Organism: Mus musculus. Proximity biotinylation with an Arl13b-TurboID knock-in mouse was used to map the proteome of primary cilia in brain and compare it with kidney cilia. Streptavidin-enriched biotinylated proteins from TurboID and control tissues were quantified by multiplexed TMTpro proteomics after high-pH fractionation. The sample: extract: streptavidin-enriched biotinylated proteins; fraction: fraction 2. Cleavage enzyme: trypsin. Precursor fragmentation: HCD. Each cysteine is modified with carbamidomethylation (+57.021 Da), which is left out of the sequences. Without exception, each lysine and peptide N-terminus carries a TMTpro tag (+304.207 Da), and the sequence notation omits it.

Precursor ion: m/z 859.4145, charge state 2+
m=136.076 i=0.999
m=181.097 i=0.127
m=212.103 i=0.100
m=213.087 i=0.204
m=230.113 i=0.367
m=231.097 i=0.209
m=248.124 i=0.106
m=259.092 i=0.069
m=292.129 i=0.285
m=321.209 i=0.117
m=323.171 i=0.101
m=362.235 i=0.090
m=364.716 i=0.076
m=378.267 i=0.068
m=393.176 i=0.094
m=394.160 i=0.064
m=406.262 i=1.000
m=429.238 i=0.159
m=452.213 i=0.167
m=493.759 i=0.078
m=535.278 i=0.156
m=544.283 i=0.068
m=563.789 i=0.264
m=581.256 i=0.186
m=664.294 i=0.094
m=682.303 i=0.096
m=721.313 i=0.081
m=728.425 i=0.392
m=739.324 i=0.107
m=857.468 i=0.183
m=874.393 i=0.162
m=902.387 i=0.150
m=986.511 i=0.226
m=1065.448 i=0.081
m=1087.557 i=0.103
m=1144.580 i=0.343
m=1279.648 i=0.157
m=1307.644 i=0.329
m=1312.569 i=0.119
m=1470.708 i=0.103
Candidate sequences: {"TPPQEETGYYQT": 0.99}
Modifications: only the fixed ones
Monoisotopic mass: 1716.8167 Da
Precursor error: -1.3 ppm
Bonds covered: 8 of 11
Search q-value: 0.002
Protein match: Ubiquitin carboxyl-terminal hydrolase 25 (Usp25, P57080)
Residues: 61-72
Species: Mus musculus
Precursor neutral mass: 1716.814 Da
Peptide ends: one end was not made by the enzyme
Residues the ladder does not order: P2-Q4, Q11-T12
Peak labels: 136.076 -> imm. Y, 230.113 -> y2-H2O, 231.097 -> y2-NH3, 248.124 -> y2, 259.092 -> int(EE), 292.129 -> int(YQ), 323.171 -> int(PPQ), 378.267 -> a1, 393.176 -> y3-H2O, 394.160 -> y3-NH3, 406.262 -> b1, 452.213 -> int(PPQE), 581.256 -> int(PPQEE), 682.303 -> int(PPQEET), 728.425 -> b4, 857.468 -> b5, 986.511 -> b6, 1087.557 -> b7, 1144.580 -> b8, 1279.648 -> a9, 1307.644 -> b9, 1312.569 -> y11, 1470.708 -> b10